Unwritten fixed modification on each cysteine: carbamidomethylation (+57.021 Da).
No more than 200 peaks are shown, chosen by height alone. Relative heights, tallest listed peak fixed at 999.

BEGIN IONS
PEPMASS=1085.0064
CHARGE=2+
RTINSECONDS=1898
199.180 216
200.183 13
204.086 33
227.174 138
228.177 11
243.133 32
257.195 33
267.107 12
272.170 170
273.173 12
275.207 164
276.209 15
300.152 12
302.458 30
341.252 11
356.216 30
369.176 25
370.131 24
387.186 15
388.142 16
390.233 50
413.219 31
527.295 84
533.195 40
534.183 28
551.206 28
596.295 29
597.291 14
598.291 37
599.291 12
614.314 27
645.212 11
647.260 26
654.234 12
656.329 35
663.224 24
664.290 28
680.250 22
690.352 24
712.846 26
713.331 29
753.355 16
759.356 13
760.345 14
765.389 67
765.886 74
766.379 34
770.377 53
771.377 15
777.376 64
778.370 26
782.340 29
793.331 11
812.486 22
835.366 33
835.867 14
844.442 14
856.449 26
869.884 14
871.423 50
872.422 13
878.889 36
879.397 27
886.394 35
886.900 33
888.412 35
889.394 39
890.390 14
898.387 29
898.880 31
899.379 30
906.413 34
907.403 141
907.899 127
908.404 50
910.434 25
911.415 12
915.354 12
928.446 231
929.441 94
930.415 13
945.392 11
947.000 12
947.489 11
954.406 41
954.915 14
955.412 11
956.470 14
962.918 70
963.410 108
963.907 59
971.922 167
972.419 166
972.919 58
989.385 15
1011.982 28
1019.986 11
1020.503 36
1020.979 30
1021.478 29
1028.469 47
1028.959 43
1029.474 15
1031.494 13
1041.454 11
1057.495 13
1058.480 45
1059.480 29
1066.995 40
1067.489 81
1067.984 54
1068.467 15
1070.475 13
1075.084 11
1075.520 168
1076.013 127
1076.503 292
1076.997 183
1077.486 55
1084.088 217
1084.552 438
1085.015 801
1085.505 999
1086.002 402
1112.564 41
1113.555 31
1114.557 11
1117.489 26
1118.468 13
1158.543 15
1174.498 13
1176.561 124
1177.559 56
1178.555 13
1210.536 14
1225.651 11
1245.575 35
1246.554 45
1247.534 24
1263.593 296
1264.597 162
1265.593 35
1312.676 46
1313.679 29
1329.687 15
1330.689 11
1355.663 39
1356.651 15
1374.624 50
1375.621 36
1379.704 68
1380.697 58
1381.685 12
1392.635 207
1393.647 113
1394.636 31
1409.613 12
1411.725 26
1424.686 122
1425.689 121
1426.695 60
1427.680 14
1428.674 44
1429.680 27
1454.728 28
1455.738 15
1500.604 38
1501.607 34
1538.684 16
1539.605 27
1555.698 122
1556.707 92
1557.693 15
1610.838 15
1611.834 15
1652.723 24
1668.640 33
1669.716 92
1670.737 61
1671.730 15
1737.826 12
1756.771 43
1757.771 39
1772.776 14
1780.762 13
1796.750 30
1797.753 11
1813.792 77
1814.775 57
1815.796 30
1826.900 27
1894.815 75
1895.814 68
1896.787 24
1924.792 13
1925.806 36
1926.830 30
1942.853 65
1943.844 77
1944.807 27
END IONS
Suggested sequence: IIEGSNYESTFGTNEHDKK - high
Mass error: -1.8 ppm | Intensity explained: 46% | Bond coverage: 17 of 18
Marked peaks:
a2: 199.180
a2 iso1: 200.183
b2: 227.174
b2 iso1: 228.177
int IE: 243.133
y2-H2O: 257.195
int EH: 267.107
y2: 275.207
y2 iso1: 276.209
int IEG: 300.152
b3: 356.216
int IEGS: 387.186
int EGSN: 388.142
y3: 390.233
y4: 527.295
b6-H2O: 596.295
b6-NH3: 597.291
b6: 614.314
y5: 656.329
y6-NH3: 753.355
b7-H2O: 759.356
b7-NH3: 760.345
y6: 770.377
y6 iso1: 771.377
b7: 777.376
y14 2+: 835.366
y14 2+ iso1: 835.867
y15-H2O 2+: 869.884
y7: 871.423
y7 iso1: 872.422
y15 2+: 878.889
y15 2+ iso1: 879.397
b8-H2O: 888.412
b8-NH3: 889.394
y16-H2O 2+: 898.387
b8: 906.413
y16 2+: 907.403
y16 2+ iso1: 907.899
y16 2+ iso2: 908.404
y8-H2O: 910.434
y8-NH3: 911.415
y8: 928.446
y17-H2O 2+: 962.918
y17-NH3 2+: 963.410
y17-NH3 2+ iso1: 963.907
y17 2+: 971.922
y17 2+ iso1: 972.419
y17 2+ iso2: 972.919
y18 2+: 1028.469
y9-H2O: 1057.495
y9-NH3: 1058.480
y9-NH3 iso1: 1059.480
y9: 1075.520
p-NH3 2+: 1076.503
p-NH3 2+ iso1: 1076.997
y10-H2O: 1158.543
y10: 1176.561
y10 iso1: 1177.559
y10 iso2: 1178.555
y11-H2O: 1245.575
y11-NH3: 1246.554
y11: 1263.593
y11 iso1: 1264.597
y11 iso2: 1265.593
y12-H2O: 1374.624
y12-H2O iso1: 1375.621
y12: 1392.635
y12 iso1: 1393.647
y13-NH3: 1538.684
y13: 1555.698
y13 iso1: 1556.707
y14-NH3: 1652.723
y15: 1756.771
y15 iso1: 1757.771
y16-NH3: 1796.750
y16-NH3 iso1: 1797.753
y16: 1813.792
b17: 1894.815
b17 iso1: 1895.814
y17-NH3: 1925.806
y17: 1942.853
y17 iso1: 1943.844

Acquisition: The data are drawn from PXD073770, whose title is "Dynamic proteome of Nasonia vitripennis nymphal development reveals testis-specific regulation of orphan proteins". The sample was obtained from Nasonia vitripennis. Digestion of the proteins employed trypsin. MS instrument: Q Exactive HF.